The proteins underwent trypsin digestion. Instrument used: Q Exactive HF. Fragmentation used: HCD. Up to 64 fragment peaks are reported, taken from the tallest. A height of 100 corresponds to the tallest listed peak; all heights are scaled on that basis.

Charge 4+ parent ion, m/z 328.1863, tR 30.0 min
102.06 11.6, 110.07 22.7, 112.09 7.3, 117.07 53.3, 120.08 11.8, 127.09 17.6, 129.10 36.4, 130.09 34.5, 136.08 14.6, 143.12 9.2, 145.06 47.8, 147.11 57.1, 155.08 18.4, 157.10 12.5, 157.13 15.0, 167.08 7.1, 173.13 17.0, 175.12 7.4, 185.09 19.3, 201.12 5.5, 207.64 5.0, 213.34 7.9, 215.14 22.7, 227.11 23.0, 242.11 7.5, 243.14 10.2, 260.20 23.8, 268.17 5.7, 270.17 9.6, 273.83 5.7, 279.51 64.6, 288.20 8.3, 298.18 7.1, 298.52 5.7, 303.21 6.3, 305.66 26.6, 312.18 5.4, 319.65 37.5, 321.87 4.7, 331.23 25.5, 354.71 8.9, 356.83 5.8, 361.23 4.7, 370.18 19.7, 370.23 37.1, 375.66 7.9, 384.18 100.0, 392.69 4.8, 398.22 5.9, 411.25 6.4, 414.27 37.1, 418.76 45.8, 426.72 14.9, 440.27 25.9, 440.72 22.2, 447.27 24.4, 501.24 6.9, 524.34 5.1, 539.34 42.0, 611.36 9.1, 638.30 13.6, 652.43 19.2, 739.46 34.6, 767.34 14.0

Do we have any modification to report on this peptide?
Negative.

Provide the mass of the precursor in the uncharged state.
1308.716 Da = 4 × (m/z − 1.00728).

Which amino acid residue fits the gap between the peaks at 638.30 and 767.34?
The gap amounts to 129.04; the matching residue is glutamate (E) at residue mass 129.04.

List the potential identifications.
NRETHEIVALK
Match confidence: 0.99
Runners-up: none found

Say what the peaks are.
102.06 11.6 Imm-E, 110.07 22.7 Imm-H, 112.09 7.3 Imm-R-NH3, 117.07 53.3 unknown, 120.08 11.8 unknown, 127.09 17.6 unknown, 129.10 36.4 y(1)-H2O, 130.09 34.5 y(1)-NH3, 136.08 14.6 unknown, 143.12 9.2 unknown, 145.06 47.8 unknown, 147.11 57.1 y(1), 155.08 18.4 unknown, 157.10 12.5 unknown, 157.13 15.0 unknown, 167.08 7.1 unknown, 173.13 17.0 unknown, 175.12 7.4 unknown, 185.09 19.3 unknown, 201.12 5.5 unknown, 207.64 5.0 unknown, 213.34 7.9 unknown, 215.14 22.7 unknown, 227.11 23.0 unknown, 242.11 7.5 unknown, 243.14 10.2 unknown, 260.20 23.8 y(2), 268.17 5.7 unknown, 270.17 9.6 unknown, 273.83 5.7 unknown, 279.51 64.6 unknown, 288.20 8.3 unknown, 298.18 7.1 unknown, 298.52 5.7 unknown, 303.21 6.3 unknown, 305.66 26.6 unknown, 312.18 5.4 unknown, 319.65 37.5 b(5)(2+), 321.87 4.7 unknown, 331.23 25.5 y(3), 354.71 8.9 unknown, 356.83 5.8 unknown, 361.23 4.7 unknown, 370.18 19.7 unknown, 370.23 37.1 unknown, 375.66 7.9 b(6)-NH3(2+), 384.18 100.0 b(6)(2+), 392.69 4.8 unknown, 398.22 5.9 unknown, 411.25 6.4 unknown, 414.27 37.1 unknown, 418.76 45.8 unknown, 426.72 14.9 unknown, 440.27 25.9 unknown, 440.72 22.2 b(7)(2+), 447.27 24.4 unknown, 501.24 6.9 b(4), 524.34 5.1 unknown, 539.34 42.0 unknown, 611.36 9.1 unknown, 638.30 13.6 b(5), 652.43 19.2 unknown, 739.46 34.6 unknown, 767.34 14.0 b(6)